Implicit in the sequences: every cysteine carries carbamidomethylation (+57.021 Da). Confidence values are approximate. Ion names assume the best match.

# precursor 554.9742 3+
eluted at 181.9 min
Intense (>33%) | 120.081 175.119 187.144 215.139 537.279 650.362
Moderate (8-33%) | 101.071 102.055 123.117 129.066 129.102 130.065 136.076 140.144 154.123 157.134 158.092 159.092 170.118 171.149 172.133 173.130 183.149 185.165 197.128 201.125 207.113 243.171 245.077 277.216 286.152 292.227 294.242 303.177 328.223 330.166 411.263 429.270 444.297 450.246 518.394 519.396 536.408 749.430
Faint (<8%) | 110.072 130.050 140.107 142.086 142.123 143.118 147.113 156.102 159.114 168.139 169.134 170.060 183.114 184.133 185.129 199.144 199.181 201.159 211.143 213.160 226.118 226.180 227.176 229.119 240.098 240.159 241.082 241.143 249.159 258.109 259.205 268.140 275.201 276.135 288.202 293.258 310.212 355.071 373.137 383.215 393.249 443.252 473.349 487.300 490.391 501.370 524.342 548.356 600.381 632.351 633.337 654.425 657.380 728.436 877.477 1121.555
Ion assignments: 175.119 -> y1, 303.177 -> y2, 450.246 -> y3, 537.279 -> y4, 650.362 -> y5, 749.430 -> y6, 1121.555 -> y9, 215.139 -> b2, 328.223 -> b3, 429.270 -> b4, 657.380 -> b6, 158.092 -> y1-NH3, 286.152 -> y2-NH3, 632.351 -> y5-H2O, 633.337 -> y5-NH3, 197.128 -> b2-H2O, 310.212 -> b3-H2O, 411.263 -> b4-H2O, 524.342 -> b5-H2O, 187.144 -> a2, 173.130 -> int. LS-CO, 183.114 -> int. LS-H2O, 185.165 -> int. VL-CO, 199.181 -> int. LL-CO, 201.125 -> int. LS, 213.160 -> int. VL, 227.176 -> int. LL, 229.119 -> int. LD, 240.098 -> int. EQ-H2O, 245.077 -> int. DE, 258.109 -> int. EQ, 276.135 -> int. FQ, 330.166 -> int. TLD, 373.137 -> int. DEQ, 443.252 -> int. LTLD, 101.071 -> imm Q, 102.055 -> imm E, 120.081 -> imm F
Match: TLLTLDEQVLSFQR
P(correct): 0.99
Formula: C74H123N19O24
Theoretical neutral mass: 1661.8988 Da
Mass error: +1.2 ppm
Share of listed intensity explained: 55%
Bonds covered: 11 of 13
From protein: Signal-induced proliferation-associated protein 1 (SIPA1, Q96FS4)
Taxon: Homo sapiens
Stretches of unproven order: T1-L2, E7-Q8

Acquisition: Species sampled: Homo sapiens. The proteins were cleaved with trypsin. Fragmentation type: HCD.